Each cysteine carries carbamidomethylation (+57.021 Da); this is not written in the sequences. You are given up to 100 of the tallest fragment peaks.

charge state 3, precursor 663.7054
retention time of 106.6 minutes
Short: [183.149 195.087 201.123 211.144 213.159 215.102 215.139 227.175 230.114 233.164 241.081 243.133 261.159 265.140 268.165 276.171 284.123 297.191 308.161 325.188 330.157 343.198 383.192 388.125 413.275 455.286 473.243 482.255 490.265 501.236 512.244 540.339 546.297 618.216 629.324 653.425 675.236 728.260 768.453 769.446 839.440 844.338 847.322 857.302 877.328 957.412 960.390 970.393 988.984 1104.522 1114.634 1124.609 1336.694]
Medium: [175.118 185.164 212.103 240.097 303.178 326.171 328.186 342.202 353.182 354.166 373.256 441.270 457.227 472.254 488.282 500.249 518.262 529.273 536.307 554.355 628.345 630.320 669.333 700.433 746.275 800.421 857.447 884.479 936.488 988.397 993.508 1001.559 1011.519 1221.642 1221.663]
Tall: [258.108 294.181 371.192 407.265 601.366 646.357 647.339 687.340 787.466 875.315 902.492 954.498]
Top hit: IVDLLVDPLGPGLGTPEQR
ID confidence: 99%
Modified residues: none
Calculated monoisotopic mass: 1988.0942 Da
Error: +0.1 ppm
Share of listed intensity explained: 29%
Bonds covered: 16 of 18
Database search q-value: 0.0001
Neutral mass: 1988.094 Da
Residues whose order the peaks leave open: I1-V2, P16-E17
Explained peaks: 687.340 = y6 | 954.498 = y9 | 1011.519 = y10 | 328.186 = b3 | 529.273 = y4 | 857.447 = y8 | 441.270 = b4 | 993.508 = y10-H2O | 1221.663 = y12 | 936.488 = y9-H2O | 185.164 = a2 | 342.202 = int DLL | 800.421 = y7 | 303.178 = y2 | 669.333 = y6-H2O | 554.355 = b5 | 175.118 = y1 | 326.171 = int DPL | 630.320 = y5 | 212.103 = int GPG | 213.159 = b2 | 1336.694 = y13 | 512.244 = y4-NH3 | 413.275 = a4 | 325.188 = int LGPG | 1124.609 = y11 | 768.453 = b7 | 268.165 = int PLG | 839.440 = y8-H2O | 653.425 = b6 | 383.192 = int DPLG | 265.140 = y4++

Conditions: The study traces how sperm conjugation evolved across arthropods and uses comparative proteomics of spermatostyles (sperm conjugate structures) from true bugs to test for molecular convergence with beetles. Spermatostyles pooled from several males were prepared in two replicate samples per species, each split into four gel slices. Conditions of this sample: organism: Cuerna striata; material: spermatostyles (pooled from several males); extract: SDS-PAGE gel slice, in-gel tryptic digest; fraction: gel slice 3. The protein sample was treated with trypsin for digestion. Note that the instrument was Orbitrap Fusion Lumos.